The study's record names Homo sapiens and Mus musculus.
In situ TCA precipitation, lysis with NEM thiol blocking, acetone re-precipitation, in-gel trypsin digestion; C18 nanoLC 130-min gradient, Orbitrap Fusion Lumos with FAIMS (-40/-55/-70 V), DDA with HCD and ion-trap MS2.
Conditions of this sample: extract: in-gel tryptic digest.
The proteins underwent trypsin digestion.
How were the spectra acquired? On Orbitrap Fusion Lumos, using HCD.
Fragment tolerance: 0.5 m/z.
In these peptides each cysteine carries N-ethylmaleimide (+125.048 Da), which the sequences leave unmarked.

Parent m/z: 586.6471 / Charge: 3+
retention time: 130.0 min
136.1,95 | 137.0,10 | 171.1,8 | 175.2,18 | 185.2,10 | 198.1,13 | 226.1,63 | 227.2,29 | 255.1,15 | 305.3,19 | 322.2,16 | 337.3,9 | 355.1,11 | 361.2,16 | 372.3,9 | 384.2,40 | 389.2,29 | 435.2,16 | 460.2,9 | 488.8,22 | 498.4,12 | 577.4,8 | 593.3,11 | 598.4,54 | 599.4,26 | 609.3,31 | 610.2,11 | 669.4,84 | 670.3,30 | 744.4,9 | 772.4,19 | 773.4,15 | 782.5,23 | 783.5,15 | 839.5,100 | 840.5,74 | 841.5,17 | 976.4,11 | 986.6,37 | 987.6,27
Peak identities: {"y7": 839.5, "imm(Y)": 136.1, "y5": 669.4, "y4": 598.4, "b3": 384.2, "y8": 986.6, "b5": 609.3, "y5 M+1": 670.3, "y8 M+1": 987.6, "y4 M+1": 599.4, "y6": 782.5, "b8^2": 488.8, "y2-NH3 or b5^2": 305.3, "b6": 772.4, "y1": 175.2, "y3": 435.2, "y2": 322.2, "y6 M+1": 783.5, "b2": 255.1, "b8": 976.4, "b5 M+1": 610.2, "a6": 744.4, "b7^2": 460.2}
Proposed peptide: (ac)-VIEPQYFGLAYLFR
Estimated confidence: highly likely
Other possibilities: none close
Chemical formula: C87H124N18O21; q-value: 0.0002; Protein match: Leucine-rich PPR motif-containing protein, mitochondrial (LRPPRC, P42704); Position in protein: 1210-1223; Order taken from the database: V1-I2, P4-Q5